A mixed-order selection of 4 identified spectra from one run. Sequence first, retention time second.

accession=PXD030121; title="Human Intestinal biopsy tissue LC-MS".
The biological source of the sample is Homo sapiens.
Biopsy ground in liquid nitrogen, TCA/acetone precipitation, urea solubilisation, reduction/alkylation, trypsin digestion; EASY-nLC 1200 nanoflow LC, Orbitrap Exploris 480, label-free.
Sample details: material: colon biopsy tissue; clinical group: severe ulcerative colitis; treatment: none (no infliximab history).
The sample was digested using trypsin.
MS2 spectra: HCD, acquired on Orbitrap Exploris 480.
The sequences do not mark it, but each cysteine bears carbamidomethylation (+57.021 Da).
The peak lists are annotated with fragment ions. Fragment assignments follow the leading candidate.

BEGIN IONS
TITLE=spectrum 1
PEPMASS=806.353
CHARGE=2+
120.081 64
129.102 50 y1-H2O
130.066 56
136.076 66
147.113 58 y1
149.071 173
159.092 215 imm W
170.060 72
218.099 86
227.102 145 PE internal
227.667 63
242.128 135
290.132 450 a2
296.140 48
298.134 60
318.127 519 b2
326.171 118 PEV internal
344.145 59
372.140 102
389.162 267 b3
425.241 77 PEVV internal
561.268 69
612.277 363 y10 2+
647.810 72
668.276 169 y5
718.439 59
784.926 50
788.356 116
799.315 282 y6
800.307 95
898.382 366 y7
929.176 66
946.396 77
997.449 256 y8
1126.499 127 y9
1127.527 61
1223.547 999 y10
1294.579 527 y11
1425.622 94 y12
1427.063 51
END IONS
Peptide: WMAPEVVMCETMK (99%)
Retention time: 68.1 min

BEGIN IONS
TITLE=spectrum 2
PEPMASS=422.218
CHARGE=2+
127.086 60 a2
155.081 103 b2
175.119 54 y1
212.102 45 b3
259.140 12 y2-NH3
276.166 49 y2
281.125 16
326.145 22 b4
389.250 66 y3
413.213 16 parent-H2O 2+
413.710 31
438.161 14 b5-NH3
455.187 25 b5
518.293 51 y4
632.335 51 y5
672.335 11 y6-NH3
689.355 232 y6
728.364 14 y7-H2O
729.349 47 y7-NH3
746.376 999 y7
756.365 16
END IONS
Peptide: PGGNEITR (99%)
Retention time: 5.9 min

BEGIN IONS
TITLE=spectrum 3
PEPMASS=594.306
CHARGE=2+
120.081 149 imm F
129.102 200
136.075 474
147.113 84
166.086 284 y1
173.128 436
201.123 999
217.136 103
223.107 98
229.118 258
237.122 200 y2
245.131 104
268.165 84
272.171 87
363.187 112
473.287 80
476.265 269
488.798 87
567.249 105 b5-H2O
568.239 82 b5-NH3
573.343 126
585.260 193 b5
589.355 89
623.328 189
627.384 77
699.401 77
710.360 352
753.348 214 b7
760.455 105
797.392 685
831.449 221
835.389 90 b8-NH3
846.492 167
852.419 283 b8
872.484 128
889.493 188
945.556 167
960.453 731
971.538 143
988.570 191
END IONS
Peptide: ENNQVPAVVAF (98%)
Retention time: 66.8 min

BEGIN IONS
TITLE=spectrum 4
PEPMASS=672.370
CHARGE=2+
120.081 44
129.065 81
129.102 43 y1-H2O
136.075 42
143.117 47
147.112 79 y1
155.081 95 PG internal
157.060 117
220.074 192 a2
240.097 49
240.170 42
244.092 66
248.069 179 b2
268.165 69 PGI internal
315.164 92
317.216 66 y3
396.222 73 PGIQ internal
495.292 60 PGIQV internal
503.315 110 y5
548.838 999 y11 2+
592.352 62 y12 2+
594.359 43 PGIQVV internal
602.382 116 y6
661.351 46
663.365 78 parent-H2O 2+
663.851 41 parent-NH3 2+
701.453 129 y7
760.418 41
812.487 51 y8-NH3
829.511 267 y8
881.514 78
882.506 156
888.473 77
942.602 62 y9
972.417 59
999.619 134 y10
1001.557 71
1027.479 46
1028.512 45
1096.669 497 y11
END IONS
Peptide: CSPGIQVVSVGIK (99%)
Retention time: 50.9 min